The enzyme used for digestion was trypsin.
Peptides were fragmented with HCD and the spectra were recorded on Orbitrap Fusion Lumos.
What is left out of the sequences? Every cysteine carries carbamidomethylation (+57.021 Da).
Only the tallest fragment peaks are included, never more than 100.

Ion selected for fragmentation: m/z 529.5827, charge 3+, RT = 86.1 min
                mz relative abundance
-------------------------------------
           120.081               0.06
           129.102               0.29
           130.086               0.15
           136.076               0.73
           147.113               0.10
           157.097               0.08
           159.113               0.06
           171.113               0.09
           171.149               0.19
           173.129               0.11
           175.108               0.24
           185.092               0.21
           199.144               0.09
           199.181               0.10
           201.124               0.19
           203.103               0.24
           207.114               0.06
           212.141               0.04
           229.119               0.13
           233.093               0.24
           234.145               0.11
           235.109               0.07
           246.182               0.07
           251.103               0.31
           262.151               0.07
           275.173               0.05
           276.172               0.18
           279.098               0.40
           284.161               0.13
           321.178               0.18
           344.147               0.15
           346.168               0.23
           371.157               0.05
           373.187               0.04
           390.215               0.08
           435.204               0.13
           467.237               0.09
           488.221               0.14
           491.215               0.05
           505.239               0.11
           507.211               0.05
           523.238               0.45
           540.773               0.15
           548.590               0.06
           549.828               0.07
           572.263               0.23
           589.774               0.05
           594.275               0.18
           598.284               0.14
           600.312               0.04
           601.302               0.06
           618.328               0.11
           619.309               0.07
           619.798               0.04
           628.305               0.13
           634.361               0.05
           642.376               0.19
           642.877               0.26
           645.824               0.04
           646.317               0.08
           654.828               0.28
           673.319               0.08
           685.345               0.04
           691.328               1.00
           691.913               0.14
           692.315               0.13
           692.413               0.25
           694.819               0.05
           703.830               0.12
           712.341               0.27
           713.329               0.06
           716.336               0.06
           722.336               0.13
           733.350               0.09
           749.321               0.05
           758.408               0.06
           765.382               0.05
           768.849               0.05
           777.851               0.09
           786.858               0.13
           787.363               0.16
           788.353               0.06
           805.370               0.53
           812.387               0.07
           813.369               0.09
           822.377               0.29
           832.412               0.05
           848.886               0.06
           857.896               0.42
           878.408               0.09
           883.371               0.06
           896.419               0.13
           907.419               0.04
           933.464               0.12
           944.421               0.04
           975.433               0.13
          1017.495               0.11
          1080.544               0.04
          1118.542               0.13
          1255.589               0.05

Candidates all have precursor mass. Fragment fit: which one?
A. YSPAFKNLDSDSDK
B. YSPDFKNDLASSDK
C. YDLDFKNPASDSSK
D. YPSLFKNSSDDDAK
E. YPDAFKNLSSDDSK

Answer: C

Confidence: 99%
Identified fragments:
120.081  imm F
129.102  y1-H2O
130.086  y1-NH3
136.076  imm Y
147.113  y1
201.124  internal-DL-CO
229.119  internal-DL
234.145  y2
251.103  a2
276.172  internal-FK
279.098  b2
321.178  y3
344.147  internal-DLD
346.168  y7++
371.157  internal-PASD
390.215  internal-FKN
467.237  y9++
491.215  internal-DLDF
505.239  internal-DFKN
507.211  b4
523.238  y5
540.773  y10++
589.774  y11-NH3++
594.275  y6
598.284  y11++
645.824  y12-H2O++
646.317  y12-NH3++
654.828  y12++
673.319  y7-H2O
691.328  y7
703.830  y13-NH3++
712.341  y13++
787.363  y8-H2O
805.370  y8
878.408  b7-H2O
896.419  b7
933.464  y9
1080.544  y10